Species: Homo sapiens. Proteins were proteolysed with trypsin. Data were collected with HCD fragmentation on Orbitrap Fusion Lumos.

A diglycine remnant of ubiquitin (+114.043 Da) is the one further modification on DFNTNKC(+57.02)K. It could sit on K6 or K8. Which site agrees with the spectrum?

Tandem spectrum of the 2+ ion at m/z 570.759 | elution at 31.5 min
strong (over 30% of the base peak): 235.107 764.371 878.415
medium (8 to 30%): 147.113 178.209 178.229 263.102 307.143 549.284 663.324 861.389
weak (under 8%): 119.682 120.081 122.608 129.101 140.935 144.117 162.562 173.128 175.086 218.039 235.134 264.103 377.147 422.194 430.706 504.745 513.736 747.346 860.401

So it is K6: DFNTNK(+114.04)C(+57.02)K. The modification must be on K6, not on K8, to fit y1 at 147.113 and y2 at 307.143.

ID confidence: confident, 99%
Explained peaks: 120.08 (immonium F) | 129.10 (y1-H2O) | 147.11 (y1) | 235.11 (a2) | 263.10 (b2) | 307.14 (y2) | 377.15 (b3) | 430.71 (y6-H2O(2+)) | 549.28 (y3) | 663.32 (y4) | 747.35 (y5-NH3) | 764.37 (y5) | 860.40 (y6-H2O) | 861.39 (y6-NH3) | 878.42 (y6)